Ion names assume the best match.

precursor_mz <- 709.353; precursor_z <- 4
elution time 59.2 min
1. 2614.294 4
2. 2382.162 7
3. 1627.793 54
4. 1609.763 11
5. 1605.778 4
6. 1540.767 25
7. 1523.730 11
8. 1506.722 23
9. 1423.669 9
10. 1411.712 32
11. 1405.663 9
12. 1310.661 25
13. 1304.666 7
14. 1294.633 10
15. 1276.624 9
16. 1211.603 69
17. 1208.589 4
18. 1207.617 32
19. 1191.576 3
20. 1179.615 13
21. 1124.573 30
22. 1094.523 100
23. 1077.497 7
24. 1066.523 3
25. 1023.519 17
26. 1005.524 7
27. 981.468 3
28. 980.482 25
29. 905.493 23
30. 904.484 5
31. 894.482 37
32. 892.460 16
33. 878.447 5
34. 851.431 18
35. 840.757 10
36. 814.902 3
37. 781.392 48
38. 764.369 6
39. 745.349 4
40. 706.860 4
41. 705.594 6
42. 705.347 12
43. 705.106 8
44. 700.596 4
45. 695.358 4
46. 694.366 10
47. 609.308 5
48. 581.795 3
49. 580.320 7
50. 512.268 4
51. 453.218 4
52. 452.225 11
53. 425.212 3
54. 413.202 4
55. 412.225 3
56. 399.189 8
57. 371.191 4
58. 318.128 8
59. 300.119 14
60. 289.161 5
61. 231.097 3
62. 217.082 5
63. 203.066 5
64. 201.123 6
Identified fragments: {"internal-LS": 201.123, "b2": 203.066, "internal-SE": 217.082, "internal-ET": 231.097, "y2": 289.161, "internal-SET-H2O": 300.119, "internal-SET": 318.128, "a4": 425.212, "y3": 452.225, "b4": 453.218, "y8^2": 512.268, "y4": 580.320, "b5": 609.308, "y5": 694.366, "precursor-NH3^4": 705.106, "y6-NH3": 764.369, "y6": 781.392, "b7": 851.431, "y7": 894.482, "b8": 980.482, "y8-H2O": 1005.524, "y8": 1023.519, "a9": 1066.523, "b9-NH3": 1077.497, "b9": 1094.523, "y9": 1124.573, "a10": 1179.615, "y20^2": 1191.576, "b10": 1207.617, "y10": 1211.603, "b11-H2O": 1276.624, "b11": 1294.633, "y11": 1310.661, "b12-H2O": 1405.663, "y12": 1411.712, "b12": 1423.669, "b13-H2O": 1506.722, "y13-NH3": 1523.730, "y13": 1540.767, "b14-H2O": 1605.778, "y14-H2O": 1609.763, "y14": 1627.793, "y20": 2382.162, "y22-H2O": 2614.294}
Match: SDLHRLEENLSETVSTELSNKYNR
Confidence: 99%
PTMs: none; Chemical formula: C118H192N36O45; Calculated mass: 2833.3842 Da; Bond coverage: 19 of 23; Source protein: Hemerythrin-like domain-containing protein (SMACR_12124, A0A8S8ZZ56); Measured neutral mass: 2833.383 Da; Stretches of unproven order: S1-D2, L3-H4, L6-E7, N23-R24

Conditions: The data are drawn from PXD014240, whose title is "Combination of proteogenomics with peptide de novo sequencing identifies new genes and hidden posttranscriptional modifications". Derived from Sordaria macrospora. The sample: strain: R19027 (wild type); genotype: wild type; genome: PRJNA391581; material: mycelium; time: 7 days; medium: BMM liquid medium; method: trypsin digestion, pH 8. The digest was prepared with trypsin.